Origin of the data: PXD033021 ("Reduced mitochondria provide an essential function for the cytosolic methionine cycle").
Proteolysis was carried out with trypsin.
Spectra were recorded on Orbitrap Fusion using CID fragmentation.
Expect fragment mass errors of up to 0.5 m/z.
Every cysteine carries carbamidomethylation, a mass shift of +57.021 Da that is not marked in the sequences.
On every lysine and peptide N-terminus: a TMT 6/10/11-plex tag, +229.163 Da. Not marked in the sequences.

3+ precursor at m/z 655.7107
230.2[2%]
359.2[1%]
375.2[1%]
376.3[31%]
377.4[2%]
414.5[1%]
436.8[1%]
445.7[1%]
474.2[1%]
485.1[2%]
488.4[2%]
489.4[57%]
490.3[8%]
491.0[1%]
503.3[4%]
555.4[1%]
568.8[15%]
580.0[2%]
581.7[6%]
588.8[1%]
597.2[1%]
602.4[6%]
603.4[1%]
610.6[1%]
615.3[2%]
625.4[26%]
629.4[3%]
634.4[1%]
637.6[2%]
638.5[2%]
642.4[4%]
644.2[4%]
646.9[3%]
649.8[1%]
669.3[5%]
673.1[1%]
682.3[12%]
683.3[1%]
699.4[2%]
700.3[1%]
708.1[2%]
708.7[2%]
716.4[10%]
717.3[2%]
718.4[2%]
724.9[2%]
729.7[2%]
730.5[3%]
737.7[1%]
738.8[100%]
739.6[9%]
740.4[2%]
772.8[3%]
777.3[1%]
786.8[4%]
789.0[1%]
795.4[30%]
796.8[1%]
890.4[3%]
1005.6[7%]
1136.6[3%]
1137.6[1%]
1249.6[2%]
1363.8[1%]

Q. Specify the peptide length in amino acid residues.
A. 13 residues long.

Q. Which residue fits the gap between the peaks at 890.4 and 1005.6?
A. The two peaks differ by 115.2; this matches aspartate (D), residue mass 115.0.

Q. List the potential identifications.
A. EVMSTLDMLNILK [0.99]

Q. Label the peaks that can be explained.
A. 376.3 (y1), 377.4 (y1 isotope), 489.4 (y2), 490.3 (y2 isotope), 503.3 (b7 2+), 568.8 (b8 2+), 602.4 (y3), 603.4 (y3 isotope), 625.4 (b9 2+), 682.3 (b10 2+), 716.4 (y4), 717.3 (y4 isotope), 738.8 (b11 2+), 795.4 (b12 2+), 890.4 (b6), 1005.6 (b7), 1136.6 (b8), 1137.6 (b8 isotope)

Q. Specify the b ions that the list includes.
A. b6, b7, b8, b9, b10, b11 and b12.

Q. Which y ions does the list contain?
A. y1, y2, y3 and y4.